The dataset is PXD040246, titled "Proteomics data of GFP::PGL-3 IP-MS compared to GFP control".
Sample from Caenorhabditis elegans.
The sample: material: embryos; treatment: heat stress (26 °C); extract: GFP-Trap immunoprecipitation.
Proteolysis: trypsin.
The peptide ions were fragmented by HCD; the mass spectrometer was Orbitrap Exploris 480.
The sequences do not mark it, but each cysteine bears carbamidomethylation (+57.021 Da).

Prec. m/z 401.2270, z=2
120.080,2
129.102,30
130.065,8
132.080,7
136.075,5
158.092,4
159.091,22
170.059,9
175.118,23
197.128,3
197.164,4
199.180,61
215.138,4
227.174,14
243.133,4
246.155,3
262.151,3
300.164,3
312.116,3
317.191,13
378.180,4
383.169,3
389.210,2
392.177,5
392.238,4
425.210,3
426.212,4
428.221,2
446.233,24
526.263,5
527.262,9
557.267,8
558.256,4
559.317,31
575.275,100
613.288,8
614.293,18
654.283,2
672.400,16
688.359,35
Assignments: 175.118 -> y1, 246.155 -> y2, 317.191 -> y3, 446.233 -> y4, 575.275 -> y5, 688.359 -> y6, 227.174 -> b2, 158.092 -> y1-17, 300.164 -> y3-17, 428.221 -> y4-18, 557.267 -> y5-18, 199.180 -> a2, 215.138 -> int. LE-28, 243.133 -> int. LE
Leading candidate: LLEEAAR, confident, 99%
PTMs: none | Chemical formula: C34H60N10O12 | Calculated mass: 800.4392 Da | Mass error: +0.3 ppm | Backbone bonds with an ion: 6 of 6 | Organism: Caenorhabditis elegans | Precursor neutral mass: 800.439 Da